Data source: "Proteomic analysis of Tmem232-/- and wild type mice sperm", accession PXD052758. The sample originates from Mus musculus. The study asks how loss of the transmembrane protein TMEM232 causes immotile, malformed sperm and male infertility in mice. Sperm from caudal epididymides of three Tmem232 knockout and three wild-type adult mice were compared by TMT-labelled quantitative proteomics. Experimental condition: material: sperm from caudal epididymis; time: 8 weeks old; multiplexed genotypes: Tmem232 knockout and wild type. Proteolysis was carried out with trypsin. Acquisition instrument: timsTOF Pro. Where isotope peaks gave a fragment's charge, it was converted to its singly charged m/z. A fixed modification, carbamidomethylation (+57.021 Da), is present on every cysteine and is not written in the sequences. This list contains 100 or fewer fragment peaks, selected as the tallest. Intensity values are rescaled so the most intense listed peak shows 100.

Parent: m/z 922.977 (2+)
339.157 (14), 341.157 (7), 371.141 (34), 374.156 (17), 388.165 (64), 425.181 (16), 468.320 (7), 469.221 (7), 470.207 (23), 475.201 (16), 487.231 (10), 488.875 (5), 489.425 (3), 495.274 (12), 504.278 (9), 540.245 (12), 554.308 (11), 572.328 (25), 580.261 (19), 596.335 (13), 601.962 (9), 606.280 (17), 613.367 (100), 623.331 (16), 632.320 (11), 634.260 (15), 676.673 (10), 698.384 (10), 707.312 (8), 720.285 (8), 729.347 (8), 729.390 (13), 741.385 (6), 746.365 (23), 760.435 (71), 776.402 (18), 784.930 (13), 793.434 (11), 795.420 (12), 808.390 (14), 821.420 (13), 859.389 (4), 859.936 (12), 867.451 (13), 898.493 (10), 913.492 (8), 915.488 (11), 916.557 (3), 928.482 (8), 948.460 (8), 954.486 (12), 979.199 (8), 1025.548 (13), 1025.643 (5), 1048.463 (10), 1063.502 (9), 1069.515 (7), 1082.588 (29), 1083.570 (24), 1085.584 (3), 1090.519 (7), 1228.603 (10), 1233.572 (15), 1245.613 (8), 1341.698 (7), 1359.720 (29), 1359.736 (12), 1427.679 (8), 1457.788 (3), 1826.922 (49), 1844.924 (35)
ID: QMQVLYGQHFPIEVR
ID confidence: 0.99
Could also be: none found
Modifications: none
Formula: C84H129N23O22S
Monoisotopic mass: 1843.9403 Da
Organism: Mus musculus
Precursor neutral mass: 1843.939 Da
Residues whose order the peaks leave open: Q1-M2, P11-R15
Interpreted peaks: y_5 at 613.367, y_6 at 760.435, y_8 at 1025.548, y_9 at 1082.588, y_10 at 1245.613, y_10^2+ at 623.331, y_12 at 1457.788, y_12^2+ at 729.390, y_13^2+ at 793.434, b_3 at 388.165, b_4 at 487.231, b_8 at 948.460, y_5-NH3 at 596.335, y_8-H2O^2+ at 504.278, y_10-NH3 at 1228.603, y_11-NH3 at 1341.698, y_13-NH3^2+ at 784.930, b_3-NH3 at 371.141, b_4-H2O at 469.221, b_4-NH3 at 470.207, b_6-NH3 at 746.365, HFPI internal at 495.274